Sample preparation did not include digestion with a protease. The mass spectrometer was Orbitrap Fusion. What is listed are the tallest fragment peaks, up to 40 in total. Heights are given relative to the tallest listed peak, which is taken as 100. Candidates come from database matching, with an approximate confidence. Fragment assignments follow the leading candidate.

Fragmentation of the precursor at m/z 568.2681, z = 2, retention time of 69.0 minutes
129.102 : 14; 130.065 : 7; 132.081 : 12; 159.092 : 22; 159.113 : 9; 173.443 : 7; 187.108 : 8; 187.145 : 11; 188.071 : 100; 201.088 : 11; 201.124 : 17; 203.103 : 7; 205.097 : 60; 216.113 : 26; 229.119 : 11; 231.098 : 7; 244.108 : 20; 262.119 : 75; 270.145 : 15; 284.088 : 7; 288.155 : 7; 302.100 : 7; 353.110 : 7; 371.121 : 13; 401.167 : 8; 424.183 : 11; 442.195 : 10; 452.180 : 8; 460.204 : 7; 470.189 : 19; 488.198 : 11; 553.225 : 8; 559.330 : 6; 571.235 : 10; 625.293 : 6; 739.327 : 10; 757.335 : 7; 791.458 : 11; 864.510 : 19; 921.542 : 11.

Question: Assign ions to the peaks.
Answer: 205.10 [y1], 262.12 [y2], 229.12 [b2], 401.17 [b4], 488.20 [b5], 244.11 [y2-H2O], 470.19 [b5-H2O], 757.34 [b8-H2O], 201.12 [a2], 460.20 [a5], 270.15 [int. SVT-H2O], 284.09 [int. EGD-H2O], 288.16 [int. SVT], 302.10 [int. EGD], 159.09 [immonium W]

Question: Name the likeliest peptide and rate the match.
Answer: VEGDSVTSVGW
Reliability: 0.99